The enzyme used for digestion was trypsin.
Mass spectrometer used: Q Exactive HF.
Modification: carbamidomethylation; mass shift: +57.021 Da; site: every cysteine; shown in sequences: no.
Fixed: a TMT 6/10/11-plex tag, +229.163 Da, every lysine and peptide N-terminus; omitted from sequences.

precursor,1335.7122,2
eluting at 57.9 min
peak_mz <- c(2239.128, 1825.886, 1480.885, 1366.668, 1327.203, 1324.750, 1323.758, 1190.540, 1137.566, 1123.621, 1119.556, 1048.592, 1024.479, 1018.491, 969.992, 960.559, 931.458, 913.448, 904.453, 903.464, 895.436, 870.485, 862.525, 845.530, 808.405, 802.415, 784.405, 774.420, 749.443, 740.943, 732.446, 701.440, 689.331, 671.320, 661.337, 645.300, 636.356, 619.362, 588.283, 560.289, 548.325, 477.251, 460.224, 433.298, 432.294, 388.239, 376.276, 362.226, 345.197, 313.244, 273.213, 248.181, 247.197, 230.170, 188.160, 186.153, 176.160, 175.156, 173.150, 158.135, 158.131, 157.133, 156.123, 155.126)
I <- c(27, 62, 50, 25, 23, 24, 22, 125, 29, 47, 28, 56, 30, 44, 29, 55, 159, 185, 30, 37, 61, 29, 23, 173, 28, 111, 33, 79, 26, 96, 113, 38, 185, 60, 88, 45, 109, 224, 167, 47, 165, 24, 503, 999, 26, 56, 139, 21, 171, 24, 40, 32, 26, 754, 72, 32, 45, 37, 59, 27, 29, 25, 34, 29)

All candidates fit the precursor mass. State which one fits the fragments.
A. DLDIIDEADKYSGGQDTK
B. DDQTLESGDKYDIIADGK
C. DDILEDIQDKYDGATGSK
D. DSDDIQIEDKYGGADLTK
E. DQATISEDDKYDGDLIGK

Candidate B. Matched b and y ions per candidate: 2 for A, 23 for B, 4 for C, 2 for D and 4 for E.

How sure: firm
Ions assigned: 230.17 = intact tag | 345.20 = b1 | 376.28 = y1 | 433.30 = y2 | 460.22 = b2 | 548.33 = y3 | 560.29 = a3 | 588.28 = b3 | 619.36 = y4 | 636.36 = internal DKY | 661.34 = a4 | 671.32 = b4-H2O | 689.33 = b4 | 732.45 = y5 | 740.94 = y9²⁺ | 749.44 = internal KYDI | 774.42 = a5 | 784.41 = b5-H2O | 802.42 = b5 | 845.53 = y6 | 870.49 = y12²⁺ | 903.46 = a6 | 913.45 = b12²⁺ | 931.46 = b6 | 960.56 = y7 | 969.99 = b13²⁺ | 1018.49 = b7 | 1119.56 = b16²⁺ | 1123.62 = y8 | 1190.54 = b9 | 1327.20 = parent-NH3²⁺ | 1480.89 = y9 | 1825.89 = b12